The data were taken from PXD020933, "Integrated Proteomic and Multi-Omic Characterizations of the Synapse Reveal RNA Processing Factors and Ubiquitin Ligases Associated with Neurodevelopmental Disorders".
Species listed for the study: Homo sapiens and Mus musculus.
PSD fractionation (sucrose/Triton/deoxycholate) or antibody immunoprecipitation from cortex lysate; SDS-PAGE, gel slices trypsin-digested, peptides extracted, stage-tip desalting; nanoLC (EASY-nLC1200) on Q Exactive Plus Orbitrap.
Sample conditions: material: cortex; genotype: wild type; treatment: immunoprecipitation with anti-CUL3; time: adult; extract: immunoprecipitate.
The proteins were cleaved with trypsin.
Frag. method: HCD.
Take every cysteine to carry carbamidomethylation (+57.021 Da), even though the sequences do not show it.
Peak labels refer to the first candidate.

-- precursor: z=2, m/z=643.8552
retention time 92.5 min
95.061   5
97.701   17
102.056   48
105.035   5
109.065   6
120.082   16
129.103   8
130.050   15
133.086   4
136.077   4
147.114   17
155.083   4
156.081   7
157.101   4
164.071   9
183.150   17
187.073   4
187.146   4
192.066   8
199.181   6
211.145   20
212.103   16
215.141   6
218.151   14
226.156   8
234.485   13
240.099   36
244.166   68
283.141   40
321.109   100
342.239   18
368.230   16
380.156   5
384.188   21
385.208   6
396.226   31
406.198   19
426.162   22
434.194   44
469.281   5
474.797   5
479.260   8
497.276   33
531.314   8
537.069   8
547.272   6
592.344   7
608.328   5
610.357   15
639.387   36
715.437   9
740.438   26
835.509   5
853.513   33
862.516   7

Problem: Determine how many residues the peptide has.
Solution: Its length is 11 residues.

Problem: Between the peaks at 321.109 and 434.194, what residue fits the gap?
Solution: The distance between the peaks is 113.085, which fits the residue mass of leucine or isoleucine (L/I), 113.084.

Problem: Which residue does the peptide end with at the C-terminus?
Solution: It is lysine (K).

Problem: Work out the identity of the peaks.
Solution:
147.114,y1 +K
244.166,y2 +P
639.387,y6
740.438,y7 +T
853.513,y8 +L
192.066,b1 +(fo)-Y
321.109,b2 +E
434.194,b3 +I
547.272,b4 +L
129.103,y1-H2O
226.156,y2-H2O
835.509,y8-H2O
474.797,y9-H2O^2
164.071,a1
406.198,a3
183.150,IP-CO internal
187.146,LT-CO internal
211.145,IP internal
212.103,PN internal
215.141,LT internal
283.141,PNA internal
384.188,TPNA internal
396.226,PNAI internal
102.056,immonium E
136.077,immonium Y

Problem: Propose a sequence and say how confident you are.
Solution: (fo)-YEILTPNAIPK [0.90]

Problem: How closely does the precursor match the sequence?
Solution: The theoretical value, m/z 643.8532, yields a relative error of +3.1 ppm.

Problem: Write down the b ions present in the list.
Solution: b1, b2, b3 and b4.

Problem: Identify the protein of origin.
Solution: Myosin-10 (MYH10, P35580, Homo sapiens), residues 728 to 738; the same sequence is also encoded elsewhere (other genes: 3).